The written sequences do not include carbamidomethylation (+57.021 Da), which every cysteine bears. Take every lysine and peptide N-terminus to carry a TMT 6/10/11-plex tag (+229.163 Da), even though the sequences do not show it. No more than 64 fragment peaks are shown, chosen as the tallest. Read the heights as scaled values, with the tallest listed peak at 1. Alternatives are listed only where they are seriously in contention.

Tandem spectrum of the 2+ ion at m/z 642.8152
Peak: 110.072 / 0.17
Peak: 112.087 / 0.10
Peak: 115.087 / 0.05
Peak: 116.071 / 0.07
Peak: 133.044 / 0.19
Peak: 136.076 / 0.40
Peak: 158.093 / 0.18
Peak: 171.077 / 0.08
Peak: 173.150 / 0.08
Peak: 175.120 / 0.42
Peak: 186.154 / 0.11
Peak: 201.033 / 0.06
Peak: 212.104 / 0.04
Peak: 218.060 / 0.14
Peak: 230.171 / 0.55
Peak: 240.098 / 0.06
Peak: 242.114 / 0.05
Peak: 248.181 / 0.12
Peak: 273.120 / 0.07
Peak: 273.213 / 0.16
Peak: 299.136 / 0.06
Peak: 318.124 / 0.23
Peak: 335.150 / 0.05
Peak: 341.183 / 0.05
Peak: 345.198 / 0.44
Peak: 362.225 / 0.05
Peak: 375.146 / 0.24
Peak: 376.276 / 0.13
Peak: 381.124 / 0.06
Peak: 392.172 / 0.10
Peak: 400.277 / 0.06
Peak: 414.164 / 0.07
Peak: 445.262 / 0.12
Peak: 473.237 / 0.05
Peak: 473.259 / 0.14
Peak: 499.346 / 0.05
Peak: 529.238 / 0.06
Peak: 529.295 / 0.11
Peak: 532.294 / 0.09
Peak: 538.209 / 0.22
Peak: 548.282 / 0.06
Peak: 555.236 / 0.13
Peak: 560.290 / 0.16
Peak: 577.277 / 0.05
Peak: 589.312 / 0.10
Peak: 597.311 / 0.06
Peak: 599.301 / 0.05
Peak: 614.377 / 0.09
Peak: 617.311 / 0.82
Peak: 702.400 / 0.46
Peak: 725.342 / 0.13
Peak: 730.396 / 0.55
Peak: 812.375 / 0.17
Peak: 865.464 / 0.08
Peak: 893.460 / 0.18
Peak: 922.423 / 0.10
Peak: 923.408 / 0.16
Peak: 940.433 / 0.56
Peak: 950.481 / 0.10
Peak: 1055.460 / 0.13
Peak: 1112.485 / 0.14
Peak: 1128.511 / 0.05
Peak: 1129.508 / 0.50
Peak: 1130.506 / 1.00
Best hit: N(deam)QSGIYGCR (high, 99%)
PTMs: deamidation on N1
Elemental formula: C50[13C]4H86N15[15N]O18S
Monoisotopic mass: 1283.6131 Da
Source protein: Basal cell adhesion molecule (Bcam, Q9R069)
Species: Mus musculus
Observed mass: 1283.616 Da
Order taken from the database: none
Ions assigned:
617.311,b4
940.433,y8
230.171,whole tag
730.396,b5
702.400,a5
345.198,b1
175.120,y1
136.076,imm(Y)
375.146,y3-NH3
318.124,y2-NH3
538.209,y4-NH3
133.044,imm(C(cam))
158.093,y1-NH3
893.460,b6
812.375,y7
923.408,y8-NH3
560.290,b3
218.060,int. GC
473.259,b2
555.236,y4
725.342,y6
445.262,a2
112.087,imm(R-NH3)
589.312,a4
950.481,b7
392.172,y3
922.423,y8-H2O
532.294,a3
865.464,a6
273.120,int. QSG
381.124,int. YGC
335.150,y2
599.301,b4-H2O

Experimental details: Taxonomy: Mus musculus. Experimental condition: strain: C57BL/6J; material: pancreatic islets.